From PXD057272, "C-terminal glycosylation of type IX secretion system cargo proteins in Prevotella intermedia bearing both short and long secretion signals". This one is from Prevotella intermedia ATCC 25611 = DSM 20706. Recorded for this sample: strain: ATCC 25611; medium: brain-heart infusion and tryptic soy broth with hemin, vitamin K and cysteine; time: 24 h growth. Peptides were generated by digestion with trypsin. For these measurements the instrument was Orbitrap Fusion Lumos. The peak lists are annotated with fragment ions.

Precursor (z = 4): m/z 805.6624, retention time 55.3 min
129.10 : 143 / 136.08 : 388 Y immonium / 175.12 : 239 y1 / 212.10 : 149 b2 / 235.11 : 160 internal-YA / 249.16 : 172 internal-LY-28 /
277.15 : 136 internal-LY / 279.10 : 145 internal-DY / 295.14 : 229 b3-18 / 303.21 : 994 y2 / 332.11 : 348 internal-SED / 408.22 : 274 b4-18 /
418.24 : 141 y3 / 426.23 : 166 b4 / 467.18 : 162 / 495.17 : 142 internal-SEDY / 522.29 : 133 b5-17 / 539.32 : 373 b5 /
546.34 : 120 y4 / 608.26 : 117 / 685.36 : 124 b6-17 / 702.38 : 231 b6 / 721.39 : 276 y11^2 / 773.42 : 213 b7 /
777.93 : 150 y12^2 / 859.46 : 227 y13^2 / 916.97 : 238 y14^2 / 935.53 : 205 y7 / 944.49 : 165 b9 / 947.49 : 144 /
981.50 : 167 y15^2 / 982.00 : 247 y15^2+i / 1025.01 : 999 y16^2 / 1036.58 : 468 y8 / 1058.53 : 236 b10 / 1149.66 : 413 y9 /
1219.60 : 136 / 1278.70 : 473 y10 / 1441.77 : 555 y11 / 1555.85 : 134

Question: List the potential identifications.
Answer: NPTILYAGNNISEDYLYELTEFLKDKR (95%)

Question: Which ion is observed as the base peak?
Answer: The peak at m/z 1025.01 is assigned to y16^2, which represents the last 16 residues (SEDYLYELTEFLKDKR), charge 2+.

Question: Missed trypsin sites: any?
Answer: 2; cleavage was missed after K24 and K26.

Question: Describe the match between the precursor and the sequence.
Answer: Error +2.2 ppm vs. calculated m/z 805.6607.

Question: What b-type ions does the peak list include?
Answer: b2, b4, b5, b6, b7, b9 and b10.